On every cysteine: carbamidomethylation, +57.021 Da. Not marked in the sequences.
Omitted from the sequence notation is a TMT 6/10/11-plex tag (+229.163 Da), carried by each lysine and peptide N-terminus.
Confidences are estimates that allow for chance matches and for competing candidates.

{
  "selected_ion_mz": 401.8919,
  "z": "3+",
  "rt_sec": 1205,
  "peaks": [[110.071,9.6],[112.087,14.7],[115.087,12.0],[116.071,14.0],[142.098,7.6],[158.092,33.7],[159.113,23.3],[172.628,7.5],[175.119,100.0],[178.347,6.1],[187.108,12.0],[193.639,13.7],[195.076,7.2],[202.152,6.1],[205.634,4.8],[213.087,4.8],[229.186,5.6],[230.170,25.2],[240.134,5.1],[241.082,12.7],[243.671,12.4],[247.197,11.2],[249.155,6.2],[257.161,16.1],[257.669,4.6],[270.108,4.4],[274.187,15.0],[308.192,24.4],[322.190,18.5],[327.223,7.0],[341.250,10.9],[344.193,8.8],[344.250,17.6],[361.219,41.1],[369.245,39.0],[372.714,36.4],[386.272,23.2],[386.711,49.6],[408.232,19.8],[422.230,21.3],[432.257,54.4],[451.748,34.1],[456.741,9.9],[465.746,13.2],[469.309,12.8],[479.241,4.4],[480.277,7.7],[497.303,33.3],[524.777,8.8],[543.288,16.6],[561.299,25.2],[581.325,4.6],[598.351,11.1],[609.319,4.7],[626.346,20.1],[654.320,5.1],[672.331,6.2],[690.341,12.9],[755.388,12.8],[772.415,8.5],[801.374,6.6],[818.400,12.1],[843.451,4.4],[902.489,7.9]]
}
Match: RQEEASVR
Assignment confidence: 99%
Modified residues: only the fixed ones | Precursor mass error: -2.6 ppm | Share of listed intensity explained: 63% | Backbone bonds with an ion: 7 of 7 | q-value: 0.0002 | Protein: Phostensin (PPP1R18, Q6NYC8) | Species: Homo sapiens | Observed mass: 1202.654 Da | Residues whose order the peaks leave open: none
Explained peaks:
y1: 175.119
y2: 274.187
y3: 361.219
y4: 432.257
y5: 561.299
y6: 690.341
y7: 818.400
b1: 386.272
b1++: 193.639
b2++: 257.669
b3++: 322.190
b4: 772.415
b4++: 386.711
b5: 843.451
b5++: 422.230
b6++: 465.746
y1-NH3: 158.092
y2-NH3: 257.161
y3-NH3: 344.193
y5-H2O: 543.288
y6-H2O: 672.331
y7-NH3: 801.374
b2-NH3: 497.303
b2-NH3++: 249.155
b3-NH3: 626.346
b4-NH3: 755.388
b6-H2O++: 456.741
internal SV-CO: 159.113
internal SV: 187.108
imm R-NH3: 112.087
tag ion: 230.170

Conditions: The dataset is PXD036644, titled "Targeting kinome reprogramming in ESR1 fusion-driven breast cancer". Species listed for the study: Homo sapiens and Mus musculus. For digestion, trypsin was used. Spectra were recorded on LTQ Orbitrap using HCD fragmentation.